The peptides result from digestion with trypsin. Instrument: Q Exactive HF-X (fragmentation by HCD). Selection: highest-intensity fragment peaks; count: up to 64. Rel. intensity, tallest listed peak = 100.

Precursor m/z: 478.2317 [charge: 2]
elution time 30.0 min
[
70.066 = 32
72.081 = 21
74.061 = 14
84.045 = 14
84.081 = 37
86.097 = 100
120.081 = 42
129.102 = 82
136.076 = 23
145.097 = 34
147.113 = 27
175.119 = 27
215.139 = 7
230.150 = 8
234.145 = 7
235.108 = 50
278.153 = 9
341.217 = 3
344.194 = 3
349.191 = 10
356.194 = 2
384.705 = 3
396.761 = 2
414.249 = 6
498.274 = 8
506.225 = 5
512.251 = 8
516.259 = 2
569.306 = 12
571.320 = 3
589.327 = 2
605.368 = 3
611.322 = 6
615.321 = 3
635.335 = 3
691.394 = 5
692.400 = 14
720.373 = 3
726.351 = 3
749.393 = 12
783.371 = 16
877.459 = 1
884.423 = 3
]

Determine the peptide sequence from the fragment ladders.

The precursor at m/z 478.2317, charge 2+, has a neutral mass of 954.449 Da.

For the y series, read from the C-terminus and start from water plus a proton (19.018):
y1 147.113: +128.095 = K
y2 278.153: +131.040 = M
y3 349.191: +71.038 = A
y4 512.251: +163.060 = Y
y5 611.322: +99.071 = V
y6 726.351: +115.029 = D
y7 783.371: +57.020 = G
y8 884.423: +101.052 = T
Difference between MH+ and the last y ion: 71.03 = A

ATGDVYAMK, calculated mass 954.448 Da, is the peptide that was matched.

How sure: 0.99
Marked peaks: 72.081 Imm-V, 74.061 Imm-T, 84.081 Imm-K-NH3, 129.102 y1-H2O, 136.076 Imm-Y, 145.097 a2, 147.113 y1, 278.153 y2, 349.191 y3, 512.251 y4, 611.322 y5, 726.351 y6, 783.371 y7, 884.423 y8